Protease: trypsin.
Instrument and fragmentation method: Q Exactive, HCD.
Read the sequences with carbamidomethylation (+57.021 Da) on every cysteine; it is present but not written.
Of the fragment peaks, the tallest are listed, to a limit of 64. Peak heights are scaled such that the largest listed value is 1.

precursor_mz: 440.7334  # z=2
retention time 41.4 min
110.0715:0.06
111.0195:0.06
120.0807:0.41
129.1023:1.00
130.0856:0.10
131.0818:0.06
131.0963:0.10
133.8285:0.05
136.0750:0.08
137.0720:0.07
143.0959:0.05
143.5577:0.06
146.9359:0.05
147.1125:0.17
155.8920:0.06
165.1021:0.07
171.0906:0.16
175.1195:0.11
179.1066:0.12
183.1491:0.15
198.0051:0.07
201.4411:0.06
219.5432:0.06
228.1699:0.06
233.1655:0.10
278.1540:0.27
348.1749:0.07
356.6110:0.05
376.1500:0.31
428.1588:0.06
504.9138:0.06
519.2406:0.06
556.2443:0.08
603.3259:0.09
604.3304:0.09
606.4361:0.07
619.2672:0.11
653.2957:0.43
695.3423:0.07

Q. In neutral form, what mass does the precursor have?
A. By the relation M = (m/z − 1.00728) × 2, M is 879.452 Da.

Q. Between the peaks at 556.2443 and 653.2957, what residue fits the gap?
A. Gap of 97.0514 observed, consistent with residue mass 97.0528 for proline (P).

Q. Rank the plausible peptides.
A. KVPYDMK
Match probability: 95%
Alternatives: none

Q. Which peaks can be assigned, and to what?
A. y1-H2O at 129.1023 | y5 at 653.2957 | y3-NH3 at 376.1500 | y2 at 278.1540 | y1 at 147.1125 | y1-NH3 at 130.0856 | imm Y at 136.0750 | y4 at 556.2443 | b2 at 228.1699

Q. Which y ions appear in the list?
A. y1, y2, y4 and y5.